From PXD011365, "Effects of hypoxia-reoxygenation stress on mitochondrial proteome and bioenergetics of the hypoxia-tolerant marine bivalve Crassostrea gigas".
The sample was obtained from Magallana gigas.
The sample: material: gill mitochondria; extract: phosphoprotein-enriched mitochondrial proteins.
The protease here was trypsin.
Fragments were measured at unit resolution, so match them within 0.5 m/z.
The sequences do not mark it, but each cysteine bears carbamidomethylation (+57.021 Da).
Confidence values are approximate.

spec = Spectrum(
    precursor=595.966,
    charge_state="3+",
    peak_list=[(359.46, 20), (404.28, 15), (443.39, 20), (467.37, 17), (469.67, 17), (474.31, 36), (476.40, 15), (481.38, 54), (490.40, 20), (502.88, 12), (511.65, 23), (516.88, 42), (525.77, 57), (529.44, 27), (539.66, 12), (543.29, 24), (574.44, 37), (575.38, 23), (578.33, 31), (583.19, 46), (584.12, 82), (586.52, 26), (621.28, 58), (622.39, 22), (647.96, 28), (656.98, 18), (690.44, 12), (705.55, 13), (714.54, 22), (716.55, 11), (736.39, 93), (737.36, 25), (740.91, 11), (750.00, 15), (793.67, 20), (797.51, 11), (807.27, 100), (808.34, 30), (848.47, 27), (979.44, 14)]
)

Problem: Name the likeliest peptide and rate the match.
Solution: KIDSVFGTMADFDALR
Certainty: 0.99

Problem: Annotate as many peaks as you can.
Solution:
404.28 → y7^2+
469.67 → y8^2+
474.31 → y4
481.38 → b9-H2O^2+
490.40 → b9^2+
516.88 → b10-H2O^2+
525.77 → b10^2+
543.29 → b5
574.44 → b11-H2O^2+
583.19 → b11^2+
621.28 → y5
647.96 → b12-H2O^2+
656.98 → b12^2+
690.44 → b6
705.55 → b13-H2O^2+
714.54 → b13^2+
736.39 → y6
737.36 → y6 M+1
740.91 → b14-H2O^2+
750.00 → b14^2+
797.51 → b15-H2O^2+
807.27 → y7
808.34 → y7 M+1
848.47 → b8
979.44 → b9

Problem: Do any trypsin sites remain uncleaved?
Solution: 1 (after K1).

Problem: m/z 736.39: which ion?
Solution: m/z 736.39 is due to y6, that is, the last 6 residues (DFDALR), charge 1+.

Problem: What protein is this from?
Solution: Neutral and basic amino acid transport protein rBAT (CGI_10016534, K1Q253), residues 176 to 191.